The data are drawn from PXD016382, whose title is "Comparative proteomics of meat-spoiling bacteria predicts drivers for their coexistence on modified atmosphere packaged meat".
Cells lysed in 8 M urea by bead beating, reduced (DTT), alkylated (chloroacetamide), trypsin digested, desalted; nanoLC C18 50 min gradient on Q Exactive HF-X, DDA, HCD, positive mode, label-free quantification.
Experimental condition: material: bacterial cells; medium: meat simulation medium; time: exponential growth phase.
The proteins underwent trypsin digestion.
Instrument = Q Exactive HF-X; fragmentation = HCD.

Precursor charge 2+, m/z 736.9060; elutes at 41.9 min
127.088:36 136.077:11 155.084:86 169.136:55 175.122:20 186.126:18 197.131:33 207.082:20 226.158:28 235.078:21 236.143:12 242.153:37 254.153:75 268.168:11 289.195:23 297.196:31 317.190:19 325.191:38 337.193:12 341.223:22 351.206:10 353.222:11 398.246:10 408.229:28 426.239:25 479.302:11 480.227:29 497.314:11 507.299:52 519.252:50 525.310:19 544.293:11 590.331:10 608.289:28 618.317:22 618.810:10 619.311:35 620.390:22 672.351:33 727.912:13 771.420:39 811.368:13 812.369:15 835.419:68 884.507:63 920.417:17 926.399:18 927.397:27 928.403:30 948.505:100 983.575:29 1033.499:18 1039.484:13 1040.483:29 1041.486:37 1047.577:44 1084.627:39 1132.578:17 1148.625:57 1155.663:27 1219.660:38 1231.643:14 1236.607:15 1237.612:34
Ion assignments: y1 +R = 175.12; y4 +GTM[+15.9949] = 480.23; y5 +Q = 608.29; y7 +VQ = 835.42; y8 +L = 948.51; y9 +V = 1047.58; y10 +T = 1148.63; y11 +A = 1219.66; b2 +GP = 155.08; b3 +V = 254.15; b4 +A = 325.19; b5 +T = 426.24; b6 +V = 525.31; y5-CH4SO = 544.29; y6-CH4SO = 672.35; y7-CH4SO = 771.42; y8-CH4SO = 884.51; y9-CH4SO = 983.58; y10-CH4SO = 1084.63; y11-CH4SO = 1155.66; b3-H2O = 236.14; b5-H2O = 408.23; b6-H2O = 507.30; b7-H2O = 620.39; a2 = 127.09; a3 = 226.16; a4 = 297.20; a5 = 398.25; a6 = 497.31; internal PV-CO = 169.14; internal PV = 197.13; internal PVA = 268.17
Ranked matches:
1. GPVATVLVQQGTM[+15.9949]R - secure
Mass error: +10.7 ppm
Intensity explained: 65%
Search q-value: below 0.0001
Observed mass: 1471.797 Da
Order taken from the database: G1-P2, V8-Q9, G11-M13
Probably co-isolated: LQVVINTTQADDR (2+), giving b2 = 242.15; b3 = 341.22; y8 = 920.42; y9 = 1033.50; y10 = 1132.58; y11 = 1231.64